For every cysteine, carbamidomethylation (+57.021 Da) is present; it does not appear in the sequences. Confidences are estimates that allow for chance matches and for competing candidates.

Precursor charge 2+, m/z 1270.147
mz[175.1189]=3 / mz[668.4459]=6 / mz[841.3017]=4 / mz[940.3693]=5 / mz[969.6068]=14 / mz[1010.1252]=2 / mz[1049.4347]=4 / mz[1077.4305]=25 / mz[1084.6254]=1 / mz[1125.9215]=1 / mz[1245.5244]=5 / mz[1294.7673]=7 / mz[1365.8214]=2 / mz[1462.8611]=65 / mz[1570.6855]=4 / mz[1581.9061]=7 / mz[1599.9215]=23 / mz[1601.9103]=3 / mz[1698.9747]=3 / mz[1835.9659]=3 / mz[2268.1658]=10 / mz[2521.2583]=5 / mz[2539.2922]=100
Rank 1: GVDFCMMVHPAPIDTTVPLVLAR
Confidence in the match: very likely, 90%
Other possibilities: none
Modified residues: only the fixed ones
Chemical formula: C113H183N29O31S3
Matched intensity: 96%
Source protein: Peptidase M20 domain-containing protein 2 (NEMVEDRAFT_v1g132910, A7SUT4)
Protein positions: 151-173
Peaks accounted for: 175.1189 -> y1 | 668.4459 -> y6 | 841.3017 -> b7 | 940.3693 -> b8 | 969.6068 -> y9 | 1049.4347 -> a9 | 1077.4305 -> b9 | 1084.6254 -> y10 | 1245.5244 -> b11 | 1294.7673 -> y12 | 1365.8214 -> y13 | 1462.8611 -> y14 | 1570.6855 -> b14 | 1581.9061 -> y15-H2O | 1599.9215 -> y15 | 1698.9747 -> y16 | 2268.1658 -> y20 | 2539.2922 -> prec

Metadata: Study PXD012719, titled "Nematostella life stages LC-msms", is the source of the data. The sample is from Nematostella vectensis. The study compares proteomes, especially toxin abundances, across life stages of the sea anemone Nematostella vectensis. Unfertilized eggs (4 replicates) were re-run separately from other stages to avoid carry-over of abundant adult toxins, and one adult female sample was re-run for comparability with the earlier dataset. The peptides come from proteins digested with trypsin. Spectrometer: Q Exactive. These are deconvoluted peaks, so an ion of higher charge, the precursor included, can appear at its 1+ m/z.